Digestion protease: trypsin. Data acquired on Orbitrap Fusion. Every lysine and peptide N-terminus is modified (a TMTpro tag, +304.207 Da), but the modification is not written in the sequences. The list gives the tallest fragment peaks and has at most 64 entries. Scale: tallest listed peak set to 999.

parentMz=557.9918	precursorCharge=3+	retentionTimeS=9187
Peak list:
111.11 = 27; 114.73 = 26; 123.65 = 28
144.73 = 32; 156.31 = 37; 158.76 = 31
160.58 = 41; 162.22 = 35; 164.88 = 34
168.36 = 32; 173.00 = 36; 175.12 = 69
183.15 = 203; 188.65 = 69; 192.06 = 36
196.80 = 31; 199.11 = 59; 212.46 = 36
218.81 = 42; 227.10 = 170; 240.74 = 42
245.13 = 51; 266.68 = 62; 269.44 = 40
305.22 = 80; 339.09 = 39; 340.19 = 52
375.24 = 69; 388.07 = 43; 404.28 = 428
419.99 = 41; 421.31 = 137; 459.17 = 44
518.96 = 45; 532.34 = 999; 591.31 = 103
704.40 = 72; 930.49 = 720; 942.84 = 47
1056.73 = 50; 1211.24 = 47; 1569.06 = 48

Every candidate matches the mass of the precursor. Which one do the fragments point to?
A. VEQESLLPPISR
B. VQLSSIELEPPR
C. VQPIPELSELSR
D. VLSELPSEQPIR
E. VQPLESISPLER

C. In terms of matched b and y ions, the counts are 3 for A, 3 for B, 7 for C, 2 for D and 4 for E.

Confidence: high
Peak annotations: 175.12 (y1); 375.24 (y3); 591.31 (y5); 704.40 (y6); 930.49 (y8); 404.28 (b1); 532.34 (b2); 245.13 (y2-NH3); 199.11 (internal PE-CO); 227.10 (internal PE); 340.19 (internal IPE); 305.22 (intact tag)